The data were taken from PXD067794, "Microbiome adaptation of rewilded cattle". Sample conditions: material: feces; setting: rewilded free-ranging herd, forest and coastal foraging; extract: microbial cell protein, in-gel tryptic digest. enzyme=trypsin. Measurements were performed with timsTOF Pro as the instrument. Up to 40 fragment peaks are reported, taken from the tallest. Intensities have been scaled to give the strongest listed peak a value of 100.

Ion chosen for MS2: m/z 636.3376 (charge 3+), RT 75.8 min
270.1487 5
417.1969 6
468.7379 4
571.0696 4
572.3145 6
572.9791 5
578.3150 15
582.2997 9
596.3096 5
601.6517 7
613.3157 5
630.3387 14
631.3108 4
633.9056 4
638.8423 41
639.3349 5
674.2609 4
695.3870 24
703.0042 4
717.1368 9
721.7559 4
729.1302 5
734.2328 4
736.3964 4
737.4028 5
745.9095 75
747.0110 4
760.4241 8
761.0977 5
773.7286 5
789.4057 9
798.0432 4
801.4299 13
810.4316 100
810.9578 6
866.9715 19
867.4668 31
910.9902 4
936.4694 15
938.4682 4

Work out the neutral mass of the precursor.
By the relation M = (m/z − 1.00728) × 3, M is 1905.991 Da.

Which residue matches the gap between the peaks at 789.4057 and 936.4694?
Measured gap 147.0637 versus residue mass 147.0684: a match to phenylalanine (F).

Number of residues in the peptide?
16 residues in total.

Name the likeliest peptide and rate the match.
  SSIETIINIFHQYSVR (prob. 0.99)

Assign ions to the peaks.
789.4057 = y6 | 936.4694 = y7 | 468.7379 = y7^2 | 582.2997 = y9^2 | 638.8423 = y10^2 | 695.3870 = y11^2 | 745.9095 = y12^2 | 810.4316 = y13^2 | 866.9715 = y14^2 | 578.3150 = y14^3 | 417.1969 = b4 | 737.4028 = y12-NH3^2 | 801.4299 = y13-H2O^2 | 270.1487 = b3-H2O | 613.3157 = b6-H2O | 630.3387 = p-H2O^3 | 867.4668 = y14^2+i